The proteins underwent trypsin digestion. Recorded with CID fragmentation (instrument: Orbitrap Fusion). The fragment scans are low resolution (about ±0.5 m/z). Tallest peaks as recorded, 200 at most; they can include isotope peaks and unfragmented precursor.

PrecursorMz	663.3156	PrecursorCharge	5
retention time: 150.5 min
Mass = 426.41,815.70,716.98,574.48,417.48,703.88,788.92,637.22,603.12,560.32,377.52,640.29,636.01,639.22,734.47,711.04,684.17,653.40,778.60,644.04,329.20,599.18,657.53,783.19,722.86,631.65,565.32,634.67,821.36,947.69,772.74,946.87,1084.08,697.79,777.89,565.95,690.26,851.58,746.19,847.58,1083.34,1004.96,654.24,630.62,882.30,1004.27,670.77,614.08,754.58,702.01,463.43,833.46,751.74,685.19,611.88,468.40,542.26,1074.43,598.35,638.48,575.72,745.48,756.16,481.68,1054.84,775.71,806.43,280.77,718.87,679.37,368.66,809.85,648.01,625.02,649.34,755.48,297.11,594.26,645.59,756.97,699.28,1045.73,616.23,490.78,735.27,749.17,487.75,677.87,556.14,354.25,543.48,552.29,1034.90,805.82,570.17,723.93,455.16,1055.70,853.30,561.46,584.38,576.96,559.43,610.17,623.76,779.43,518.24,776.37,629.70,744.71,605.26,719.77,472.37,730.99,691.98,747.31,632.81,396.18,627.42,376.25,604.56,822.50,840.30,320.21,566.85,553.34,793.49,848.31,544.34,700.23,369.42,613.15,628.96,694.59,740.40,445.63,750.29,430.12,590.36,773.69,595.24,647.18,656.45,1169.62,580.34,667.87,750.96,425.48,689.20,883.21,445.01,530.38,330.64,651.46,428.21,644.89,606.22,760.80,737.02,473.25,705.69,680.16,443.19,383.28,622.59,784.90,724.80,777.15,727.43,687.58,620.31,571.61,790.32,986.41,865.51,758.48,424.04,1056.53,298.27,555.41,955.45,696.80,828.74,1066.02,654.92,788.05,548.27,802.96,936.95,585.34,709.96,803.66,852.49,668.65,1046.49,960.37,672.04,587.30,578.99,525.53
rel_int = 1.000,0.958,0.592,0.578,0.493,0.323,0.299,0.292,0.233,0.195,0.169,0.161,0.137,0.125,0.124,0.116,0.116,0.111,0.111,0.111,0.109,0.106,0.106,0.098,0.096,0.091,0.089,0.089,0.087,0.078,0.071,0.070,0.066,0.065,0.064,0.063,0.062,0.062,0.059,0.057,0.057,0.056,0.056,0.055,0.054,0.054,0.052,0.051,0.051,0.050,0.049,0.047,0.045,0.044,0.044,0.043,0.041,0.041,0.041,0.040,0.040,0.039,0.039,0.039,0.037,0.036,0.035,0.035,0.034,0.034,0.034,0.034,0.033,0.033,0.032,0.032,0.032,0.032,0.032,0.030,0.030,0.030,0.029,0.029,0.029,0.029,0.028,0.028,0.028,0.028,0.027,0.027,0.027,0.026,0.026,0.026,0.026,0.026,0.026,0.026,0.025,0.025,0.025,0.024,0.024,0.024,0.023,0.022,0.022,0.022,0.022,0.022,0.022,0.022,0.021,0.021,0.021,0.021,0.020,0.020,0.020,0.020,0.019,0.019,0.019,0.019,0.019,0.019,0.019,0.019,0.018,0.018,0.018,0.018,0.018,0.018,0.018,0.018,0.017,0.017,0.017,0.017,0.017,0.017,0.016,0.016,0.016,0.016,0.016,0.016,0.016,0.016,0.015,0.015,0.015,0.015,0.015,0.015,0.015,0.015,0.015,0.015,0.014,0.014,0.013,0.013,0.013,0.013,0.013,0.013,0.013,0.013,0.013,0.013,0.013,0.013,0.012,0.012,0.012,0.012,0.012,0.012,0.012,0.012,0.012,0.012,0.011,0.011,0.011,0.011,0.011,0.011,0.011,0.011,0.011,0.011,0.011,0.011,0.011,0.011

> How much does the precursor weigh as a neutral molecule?
It comes to 3311.542 Da, via (m/z − 1.00728) × 5.

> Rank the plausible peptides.
(+229.16)-FPVREDLS(+79.97)DVT(+79.97)DEDTGPAQPPPPSK(+229.16) (prob. 95%)

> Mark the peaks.
b1 377.52, y6^2+ 426.41, y2 463.43, y3 560.32, y3 iso1 561.46, y9^2+ 574.48, y10^2+ 603.12, b9-H3PO4^2+ 636.01, parent-H3PO4^5+ 644.04, y11^2+ 653.40, y4 657.53, y12^2+ 711.04, b10^2+ 734.47, y5 754.58, y5 iso1 755.48, y6 851.58, y6 iso1 852.49

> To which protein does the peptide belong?
Rab-like protein 6 (Rabl6, Q5U3K5), residues 587 to 611.

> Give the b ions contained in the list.
b1 and b10.

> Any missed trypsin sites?
The count is 1, after R4.

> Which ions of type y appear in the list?
y2, y3, y4, y5, y6, y9, y10, y11 and y12.